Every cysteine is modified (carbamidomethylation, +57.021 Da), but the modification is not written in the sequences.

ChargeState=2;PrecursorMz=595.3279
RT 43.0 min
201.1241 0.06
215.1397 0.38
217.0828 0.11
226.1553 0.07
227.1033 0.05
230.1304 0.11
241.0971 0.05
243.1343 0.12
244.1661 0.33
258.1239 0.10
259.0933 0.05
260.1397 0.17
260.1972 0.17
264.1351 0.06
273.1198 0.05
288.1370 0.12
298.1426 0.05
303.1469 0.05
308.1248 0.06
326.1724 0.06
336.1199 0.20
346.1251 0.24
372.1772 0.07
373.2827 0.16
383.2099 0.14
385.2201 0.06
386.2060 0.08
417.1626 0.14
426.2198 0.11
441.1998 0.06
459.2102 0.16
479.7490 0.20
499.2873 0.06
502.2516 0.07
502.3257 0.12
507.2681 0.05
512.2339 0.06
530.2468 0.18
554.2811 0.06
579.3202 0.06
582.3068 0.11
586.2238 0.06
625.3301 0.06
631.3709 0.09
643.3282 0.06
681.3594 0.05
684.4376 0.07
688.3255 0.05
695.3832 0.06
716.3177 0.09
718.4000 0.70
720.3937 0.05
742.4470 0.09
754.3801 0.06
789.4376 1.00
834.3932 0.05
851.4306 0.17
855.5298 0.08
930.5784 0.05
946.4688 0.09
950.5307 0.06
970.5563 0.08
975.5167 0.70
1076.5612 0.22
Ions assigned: 260.1972 = y_2 +LK, 373.2827 = y_3 +L, 502.3257 = y_4 +E, 631.3709 = y_5 +E, 718.4000 = y_6 +S, 789.4376 = y_7 +A, 975.5167 = y_8 +W, 1076.5612 = y_9 +T, 215.1397 = b_2 +LT, 688.3255 = b_6, 479.7490 = y_8-NH3++, 383.2099 = b_3-H2O, 217.0828 = internal SE, 230.1304 = internal WA-CO, 243.1343 = internal EL, 258.1239 = internal WA, 259.0933 = internal EE, 260.1397 = internal TW-CO, 288.1370 = internal TW, 346.1251 = internal SEE, 372.1772 = internal EEL, 417.1626 = internal ASEE, 459.2102 = internal SEEL
Possible peptides: {"LTWASEELLK": "confident, 99%"}
Mods: none | Chemical formula: C55H88N12O17 | Precursor error: +1.9 ppm | Protein: Nucleoside diphosphate kinase (NDPK, A0A3G1T1K4) | Location: 64-73 | Taxon: Galleria mellonella | Residues whose order the peaks leave open: L9-K10

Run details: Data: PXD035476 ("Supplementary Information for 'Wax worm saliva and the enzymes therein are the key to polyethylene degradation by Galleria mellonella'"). The sample analysed here came from Galleria mellonella. Sample details: material: saliva; time: larva; medium: beeswax. Digestion: trypsin. The spectra were recorded on Q Exactive HF.